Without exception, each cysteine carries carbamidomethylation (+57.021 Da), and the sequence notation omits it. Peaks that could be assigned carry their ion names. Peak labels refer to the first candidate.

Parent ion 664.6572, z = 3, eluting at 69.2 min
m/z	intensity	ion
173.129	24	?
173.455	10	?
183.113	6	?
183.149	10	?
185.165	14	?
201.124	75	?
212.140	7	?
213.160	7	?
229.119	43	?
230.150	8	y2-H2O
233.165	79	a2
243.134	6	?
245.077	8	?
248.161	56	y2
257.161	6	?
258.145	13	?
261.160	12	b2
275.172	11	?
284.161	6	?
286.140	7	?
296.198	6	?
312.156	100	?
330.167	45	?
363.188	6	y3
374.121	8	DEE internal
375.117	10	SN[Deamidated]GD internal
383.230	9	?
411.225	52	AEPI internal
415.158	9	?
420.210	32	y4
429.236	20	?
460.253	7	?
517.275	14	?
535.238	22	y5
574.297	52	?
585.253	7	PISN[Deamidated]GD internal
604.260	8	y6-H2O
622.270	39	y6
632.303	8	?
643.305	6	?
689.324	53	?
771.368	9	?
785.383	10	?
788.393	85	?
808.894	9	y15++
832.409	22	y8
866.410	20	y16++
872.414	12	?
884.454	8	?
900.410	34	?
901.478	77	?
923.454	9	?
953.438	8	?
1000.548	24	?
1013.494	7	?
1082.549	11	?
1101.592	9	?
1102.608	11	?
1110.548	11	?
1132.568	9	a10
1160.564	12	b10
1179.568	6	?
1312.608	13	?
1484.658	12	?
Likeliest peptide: FLDEEIRGAEPISN[Deamidated]GDTK 0.90
Modifications: deamidation on N14; Monoisotopic mass: 1990.9484 Da; Explained intensity: 30%; Cleavages seen: 8 of 17; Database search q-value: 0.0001; Protein: MORN repeat protein (HMPREF0397_1313, D5RDM8); Position in protein: 285-302; Precursor neutral mass: 1990.950 Da; Order taken from the database: F1-L2, E4-E10, P11-I12, T17-K18

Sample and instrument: The material is from Fusobacterium nucleatum subsp. nucleatum ATCC 23726. Proteolytic enzyme: trypsin. Spectra from Orbitrap Fusion, fragmentation method HCD.